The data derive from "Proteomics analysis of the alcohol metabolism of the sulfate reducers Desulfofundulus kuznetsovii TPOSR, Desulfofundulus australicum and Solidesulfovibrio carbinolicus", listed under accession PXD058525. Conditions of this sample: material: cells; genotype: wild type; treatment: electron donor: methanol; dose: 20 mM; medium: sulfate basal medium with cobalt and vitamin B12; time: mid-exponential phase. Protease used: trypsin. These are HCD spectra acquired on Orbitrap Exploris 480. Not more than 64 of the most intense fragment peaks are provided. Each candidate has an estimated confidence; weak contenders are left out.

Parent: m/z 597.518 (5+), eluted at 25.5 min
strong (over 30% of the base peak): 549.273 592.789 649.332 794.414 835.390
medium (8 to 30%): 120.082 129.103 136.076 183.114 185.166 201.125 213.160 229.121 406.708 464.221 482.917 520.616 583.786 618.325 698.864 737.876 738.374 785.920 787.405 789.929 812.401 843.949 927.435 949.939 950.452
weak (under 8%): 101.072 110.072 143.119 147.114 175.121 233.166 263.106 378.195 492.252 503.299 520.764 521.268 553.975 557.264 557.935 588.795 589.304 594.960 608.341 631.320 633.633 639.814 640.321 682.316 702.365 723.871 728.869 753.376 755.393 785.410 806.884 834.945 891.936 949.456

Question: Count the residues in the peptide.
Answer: The peptide has 26 residues.

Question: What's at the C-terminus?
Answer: That is arginine (R).

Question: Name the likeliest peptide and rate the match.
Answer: {"YSQKEEFKHTPVIVISGLDGHDQSIR": 0.99}

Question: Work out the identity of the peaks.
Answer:
  592.789 y11 2+
  549.273 y10 2+
  794.414 b13 2+
  649.332 y12 2+
  738.374 b12 2+ M+1
  737.876 b12 2+
  201.125 internal IS
  843.949 b14 2+
  120.082 F immonium
  185.166 internal VI-CO
  136.076 Y immonium
  927.435 y8
  698.864 y13 2+
  618.325 y5
  812.401 y7
  464.221 y8 2+
  213.160 internal VI
  583.786 y11-H2O 2+
  183.114 internal IS-H2O
  406.708 y7 2+
  229.121 internal LD
  521.268 b8 2+ M+1
  640.321 y12-H2O 2+
  728.869 b12-H2O 2+
  785.410 b13-H2O 2+
  520.764 b8 2+
  755.393 y6
  639.814 b10 2+
  492.252 b12 3+
  110.072 H immonium
  101.072 Q immonium
  503.299 y4
  175.121 y1
  834.945 b14-H2O 2+
  378.195 y6 2+

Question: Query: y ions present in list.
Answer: y1, y4, y5, y6, y7, y8, y10, y11, y12 and y13.